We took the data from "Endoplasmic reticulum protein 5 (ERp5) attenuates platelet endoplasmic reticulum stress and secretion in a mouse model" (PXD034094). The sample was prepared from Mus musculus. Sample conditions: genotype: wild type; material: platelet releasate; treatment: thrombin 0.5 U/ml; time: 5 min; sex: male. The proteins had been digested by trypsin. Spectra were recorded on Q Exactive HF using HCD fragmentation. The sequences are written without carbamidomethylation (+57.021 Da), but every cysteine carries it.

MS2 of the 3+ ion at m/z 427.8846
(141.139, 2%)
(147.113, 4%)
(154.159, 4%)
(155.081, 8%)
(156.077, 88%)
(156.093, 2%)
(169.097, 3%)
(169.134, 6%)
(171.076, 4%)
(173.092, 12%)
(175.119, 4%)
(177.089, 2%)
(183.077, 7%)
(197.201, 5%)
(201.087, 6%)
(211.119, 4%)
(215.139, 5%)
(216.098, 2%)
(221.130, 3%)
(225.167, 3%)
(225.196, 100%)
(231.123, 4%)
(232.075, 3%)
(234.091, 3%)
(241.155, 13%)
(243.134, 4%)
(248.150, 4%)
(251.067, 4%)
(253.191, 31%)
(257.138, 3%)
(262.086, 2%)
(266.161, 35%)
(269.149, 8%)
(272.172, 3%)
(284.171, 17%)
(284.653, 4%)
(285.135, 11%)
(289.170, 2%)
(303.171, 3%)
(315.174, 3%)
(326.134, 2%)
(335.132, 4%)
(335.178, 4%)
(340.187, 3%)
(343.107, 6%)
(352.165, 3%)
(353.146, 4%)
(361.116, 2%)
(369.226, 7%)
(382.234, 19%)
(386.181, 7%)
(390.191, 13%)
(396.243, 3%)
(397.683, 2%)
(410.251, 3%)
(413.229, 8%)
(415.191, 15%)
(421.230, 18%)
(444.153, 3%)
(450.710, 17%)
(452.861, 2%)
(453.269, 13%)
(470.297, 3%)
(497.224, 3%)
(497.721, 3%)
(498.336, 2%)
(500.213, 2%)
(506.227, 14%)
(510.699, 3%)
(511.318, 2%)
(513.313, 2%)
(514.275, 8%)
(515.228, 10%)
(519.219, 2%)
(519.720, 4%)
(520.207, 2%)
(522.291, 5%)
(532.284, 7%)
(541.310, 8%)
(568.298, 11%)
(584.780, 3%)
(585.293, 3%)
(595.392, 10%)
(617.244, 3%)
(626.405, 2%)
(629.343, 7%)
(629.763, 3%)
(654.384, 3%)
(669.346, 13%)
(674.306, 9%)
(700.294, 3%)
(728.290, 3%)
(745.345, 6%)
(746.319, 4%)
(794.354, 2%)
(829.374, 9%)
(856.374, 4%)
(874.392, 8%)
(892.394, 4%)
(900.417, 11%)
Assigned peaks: 156.077 (y1) | 284.171 (y2) | 421.230 (y3) | 211.119 (y3^2) | 568.298 (y4) | 284.653 (y4^2) | 669.346 (y5) | 335.178 (y5^2) | 829.374 (y6) | 415.191 (y6^2) | 900.417 (y7) | 450.710 (y7^2) | 515.228 (y8^2) | 253.191 (b2) | 382.234 (b3) | 453.269 (b4) | 266.161 (y2-H2O) | 506.227 (y8-H2O^2) | 225.196 (a2) | 173.092 (internal-EA-CO) | 183.077 (internal-EA-H2O) | 201.087 (internal-EA) | 215.139 (internal-LE-CO) | 232.075 (internal-AC) | 234.091 (internal-CT-CO) | 243.134 (internal-LE) | 257.138 (internal-FH-CO) | 262.086 (internal-CT) | 285.135 (internal-FH) | 343.107 (internal-EAC-H2O) | 361.116 (internal-EAC) | 386.181 (internal-TFH) | 413.229 (internal-FHK) | 514.275 (internal-TFHK)
ID: [Delta:H(2)C(2)]-LLEACTFHKH (0.80); alternatively something unlisted (0.20)
Measured neutral mass: 1280.632 Da